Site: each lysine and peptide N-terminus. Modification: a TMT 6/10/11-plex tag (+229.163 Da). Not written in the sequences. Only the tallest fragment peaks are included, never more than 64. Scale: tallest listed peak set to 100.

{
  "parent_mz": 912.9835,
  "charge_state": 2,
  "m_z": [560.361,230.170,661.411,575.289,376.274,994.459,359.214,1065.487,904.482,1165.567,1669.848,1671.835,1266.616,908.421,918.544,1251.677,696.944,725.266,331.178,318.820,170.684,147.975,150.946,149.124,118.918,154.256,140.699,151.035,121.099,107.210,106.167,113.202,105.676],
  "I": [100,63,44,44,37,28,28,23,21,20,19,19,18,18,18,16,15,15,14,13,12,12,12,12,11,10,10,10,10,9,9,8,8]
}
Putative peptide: ETDSSSASAVTPSK
Confidence in the match: 99%
Modifications: only the fixed ones; Formula: C70[13C]8H131N17[15N]2O30; Error: +0.3 ppm; Explained intensity: 57%; Cleavages seen: 8 of 13; Observed mass: 1823.952 Da
Assignments:
560.36: y3
230.17: whole tag
661.41: y4
575.29: b3
376.27: y1
994.46: b8
359.21: b1
1065.49: b9
904.48: prec-NH3²⁺
918.54: y7

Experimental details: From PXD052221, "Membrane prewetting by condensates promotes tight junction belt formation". Sample from Canis lupus familiaris. Experimental condition: strain: MDCK-II. The protein sample was treated with trypsin for digestion. Instrument for these spectra: Orbitrap Fusion Lumos.